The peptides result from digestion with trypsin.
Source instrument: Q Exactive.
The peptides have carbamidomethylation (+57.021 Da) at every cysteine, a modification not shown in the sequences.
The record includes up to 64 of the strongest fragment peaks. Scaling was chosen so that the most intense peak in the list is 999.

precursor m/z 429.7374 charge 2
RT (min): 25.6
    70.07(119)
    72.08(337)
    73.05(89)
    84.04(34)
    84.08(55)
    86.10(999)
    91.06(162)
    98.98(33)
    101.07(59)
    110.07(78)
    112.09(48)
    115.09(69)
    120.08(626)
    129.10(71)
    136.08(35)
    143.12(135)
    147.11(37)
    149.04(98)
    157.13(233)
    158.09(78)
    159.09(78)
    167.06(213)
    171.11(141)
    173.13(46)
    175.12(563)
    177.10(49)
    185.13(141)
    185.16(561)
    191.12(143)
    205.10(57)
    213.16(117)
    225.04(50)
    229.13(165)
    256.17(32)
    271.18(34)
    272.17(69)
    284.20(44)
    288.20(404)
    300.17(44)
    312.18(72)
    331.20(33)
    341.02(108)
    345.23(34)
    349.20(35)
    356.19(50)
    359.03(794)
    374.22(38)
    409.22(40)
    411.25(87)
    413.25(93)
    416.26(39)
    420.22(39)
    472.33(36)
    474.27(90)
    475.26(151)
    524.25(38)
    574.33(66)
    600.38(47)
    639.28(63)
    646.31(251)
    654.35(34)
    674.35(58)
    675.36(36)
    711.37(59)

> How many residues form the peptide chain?
8 residues in total.

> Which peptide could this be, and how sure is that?
IVGDADLR
Match confidence: 0.95

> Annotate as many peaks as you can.
imm V at 72.08, imm L/I at 86.10, imm R-NH3 at 112.09, y1-NH3 at 158.09, y1 at 175.12, a2 at 185.16, b2 at 213.16, y2-NH3 at 271.18, y2 at 288.20, y4 at 474.27, y6 at 646.31
Further peaks fit a co-eluting peptide: VALVTGAAR (2+, m/z 429.26): b2 at 171.11, b3 at 284.20, y4 at 374.22, y5 at 475.26, y6 at 574.33